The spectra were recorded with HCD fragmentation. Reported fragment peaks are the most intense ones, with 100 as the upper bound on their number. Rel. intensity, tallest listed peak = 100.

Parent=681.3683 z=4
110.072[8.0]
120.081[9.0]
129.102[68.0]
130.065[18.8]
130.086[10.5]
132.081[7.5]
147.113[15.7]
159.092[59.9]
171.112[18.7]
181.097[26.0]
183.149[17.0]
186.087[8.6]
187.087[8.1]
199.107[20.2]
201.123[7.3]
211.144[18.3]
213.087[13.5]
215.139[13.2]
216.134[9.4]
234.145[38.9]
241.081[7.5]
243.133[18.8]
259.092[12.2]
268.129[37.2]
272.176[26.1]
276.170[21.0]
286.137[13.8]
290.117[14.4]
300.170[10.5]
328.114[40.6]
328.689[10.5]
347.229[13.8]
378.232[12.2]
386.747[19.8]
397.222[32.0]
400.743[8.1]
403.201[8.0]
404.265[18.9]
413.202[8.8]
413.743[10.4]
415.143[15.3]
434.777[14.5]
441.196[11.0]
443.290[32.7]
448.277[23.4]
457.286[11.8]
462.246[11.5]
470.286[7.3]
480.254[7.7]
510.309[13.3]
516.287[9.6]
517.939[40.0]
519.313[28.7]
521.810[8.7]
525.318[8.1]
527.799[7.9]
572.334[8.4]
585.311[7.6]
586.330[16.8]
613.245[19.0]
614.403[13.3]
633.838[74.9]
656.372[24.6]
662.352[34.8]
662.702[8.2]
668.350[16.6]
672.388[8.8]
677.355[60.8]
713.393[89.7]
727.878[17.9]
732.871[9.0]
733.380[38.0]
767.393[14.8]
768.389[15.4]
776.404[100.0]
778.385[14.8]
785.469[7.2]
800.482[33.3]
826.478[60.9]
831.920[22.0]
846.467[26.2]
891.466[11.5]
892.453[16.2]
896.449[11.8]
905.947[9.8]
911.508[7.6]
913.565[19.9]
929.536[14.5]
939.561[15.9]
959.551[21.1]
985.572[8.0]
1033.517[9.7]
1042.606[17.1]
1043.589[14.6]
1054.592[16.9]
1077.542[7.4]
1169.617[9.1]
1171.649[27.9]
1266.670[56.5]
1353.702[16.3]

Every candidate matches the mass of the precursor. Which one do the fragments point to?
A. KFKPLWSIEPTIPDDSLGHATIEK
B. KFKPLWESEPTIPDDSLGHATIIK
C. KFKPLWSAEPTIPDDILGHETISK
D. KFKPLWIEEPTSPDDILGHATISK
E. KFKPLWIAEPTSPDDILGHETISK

D, peptide KFKPLWIEEPTSPDDILGHATISK.

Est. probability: 99%
Annotated peaks: 776.404 [y15++], 713.393 [y7+], 633.838 [y12++], 129.102 [y1-H2O+], 826.478 [y8+], 677.355 [y13++], 159.092 [immonium W], 1266.670 [y12+], 328.114 [int. PDD], 517.939 [y15+++], 234.145 [y2+], 268.129 [int. PTS-H2O], 800.482 [b6+], 397.222 [int. PLW], 519.313 [y5+], 1171.649 [b9+], 272.176 [int. LW-CO], 181.097 [int. PT-H2O], 656.372 [y6+], 448.277 [y4+], 831.920 [y16-H2O++], 276.170 [b2+], 199.107 [int. PT], 913.565 [b7+], 613.245 [int. PTSPDD], 404.265 [b3+], 243.133 [int. IE], 171.112 [int. LG], 211.144 [int. PL], 727.878 [y14++], 1042.606 [b8+], 183.149 [int. PL-CO], 1054.592 [y10+], 586.330 [b9++], 668.350 [y13-H2O++], 1353.702 [y13+], 892.453 [b15++], 939.561 [y9+], 147.113 [y1+], 768.389 [int. PLWIEE], 415.143 [int. SPDD], 767.393 [y15-H2O++], 347.229 [y3+], 286.137 [int. PTS], 213.087 [int. PD], 614.403 [b5+], 510.309 [int. PLWI], 215.139 [int. TI], 259.092 [int. EE], 896.449 [y17-H2O++], 457.286 [b7++], 441.196 [int. PDDI], 300.170 [int. LW], 328.689 [y6++], 130.086 [y1-NH3+], 413.743 [y8++], 216.134 [y2-H2O+], 1169.617 [y11+], 120.081 [immonium F], 521.810 [b8++], 400.743 [b6++], 525.318 [int. KPLW], 110.072 [immonium H], 527.799 [y10++], 585.311 [y11++], 241.081 [int. EE-H2O], 201.123 [int. IS], 470.286 [y9++]